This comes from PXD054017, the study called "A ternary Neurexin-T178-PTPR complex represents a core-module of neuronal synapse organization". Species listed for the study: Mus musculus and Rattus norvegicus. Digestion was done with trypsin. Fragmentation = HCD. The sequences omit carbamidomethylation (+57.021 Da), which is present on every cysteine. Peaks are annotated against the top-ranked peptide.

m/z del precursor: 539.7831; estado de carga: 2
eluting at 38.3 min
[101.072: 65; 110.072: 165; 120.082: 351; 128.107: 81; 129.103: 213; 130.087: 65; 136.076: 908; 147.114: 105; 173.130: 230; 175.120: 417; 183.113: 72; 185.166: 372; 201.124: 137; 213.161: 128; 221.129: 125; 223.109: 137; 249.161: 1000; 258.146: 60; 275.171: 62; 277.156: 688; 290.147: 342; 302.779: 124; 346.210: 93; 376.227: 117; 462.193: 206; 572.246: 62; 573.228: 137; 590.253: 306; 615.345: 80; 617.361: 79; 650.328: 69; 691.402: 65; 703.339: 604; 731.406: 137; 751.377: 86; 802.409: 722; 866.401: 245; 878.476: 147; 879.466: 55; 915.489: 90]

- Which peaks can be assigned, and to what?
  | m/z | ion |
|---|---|
| 175.120 | y1 +R |
| 290.147 | y2 +D |
| 462.193 | y4 +GD |
| 590.253 | y5 +Q |
| 703.339 | y6 +I |
| 802.409 | y7 +V |
| 915.489 | y8 +L |
| 277.156 | b2 +YL |
| 376.227 | b3 +V |
| 617.361 | b5 +IQ |
| 572.246 | y5-H2O |
| 573.228 | y5-NH3 |
| 249.161 | a2 |
| 185.166 | int. LV-CO |
| 213.161 | int. LV |
| 101.072 | imm. Q |
| 136.076 | imm. Y |

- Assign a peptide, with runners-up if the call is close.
  1. YLVIQGDDR	0.99

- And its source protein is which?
  Receptor tyrosine-protein kinase erbB-4 (Erbb4, Q61527, Mus musculus), residues 984 to 992; the same sequence is also encoded elsewhere (other genes: 1).

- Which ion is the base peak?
  That's a2 at m/z 249.161, in other words the first 2 residues (YL), charge 1+, minus CO.

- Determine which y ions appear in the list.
  y1, y2, y4, y5, y6, y7 and y8.

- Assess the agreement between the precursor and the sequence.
  The error is +5.7 ppm relative to the theoretical m/z of 539.7800.